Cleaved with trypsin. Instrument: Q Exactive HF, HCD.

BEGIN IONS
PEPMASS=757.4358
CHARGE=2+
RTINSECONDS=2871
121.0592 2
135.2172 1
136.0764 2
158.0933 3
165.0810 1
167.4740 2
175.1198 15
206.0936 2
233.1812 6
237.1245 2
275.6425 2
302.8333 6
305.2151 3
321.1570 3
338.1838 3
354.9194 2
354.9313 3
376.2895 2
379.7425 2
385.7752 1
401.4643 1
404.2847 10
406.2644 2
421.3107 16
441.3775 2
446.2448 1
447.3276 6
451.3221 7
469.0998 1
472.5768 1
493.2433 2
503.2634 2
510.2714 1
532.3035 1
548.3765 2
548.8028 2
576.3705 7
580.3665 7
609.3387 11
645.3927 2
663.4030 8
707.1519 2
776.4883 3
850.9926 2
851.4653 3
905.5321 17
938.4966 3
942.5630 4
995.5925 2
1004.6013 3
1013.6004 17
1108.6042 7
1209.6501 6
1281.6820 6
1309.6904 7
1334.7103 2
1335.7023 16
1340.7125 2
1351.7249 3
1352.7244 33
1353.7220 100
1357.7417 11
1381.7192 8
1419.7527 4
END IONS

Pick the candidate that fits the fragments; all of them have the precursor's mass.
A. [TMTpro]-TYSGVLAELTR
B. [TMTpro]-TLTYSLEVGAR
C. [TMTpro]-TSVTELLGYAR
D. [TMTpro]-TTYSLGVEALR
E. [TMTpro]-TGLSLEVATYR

Pick E, [TMTpro]-TGLSLEVATYR.

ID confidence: high, 99%
Interpreted peaks: 175.12 = y1, 338.18 = y2, 510.27 = y4, 609.34 = y5, 851.47 = y7, 938.50 = y8, 1108.60 = y10, 406.26 = b1, 576.37 = b3, 663.40 = b4, 776.49 = b5, 905.53 = b6, 1004.60 = b7, 158.09 = y1-NH3, 321.16 = y2-NH3, 493.24 = y4-NH3, 645.39 = b4-H2O, 548.38 = a3, 136.08 = Y immonium, 305.22 = tag ion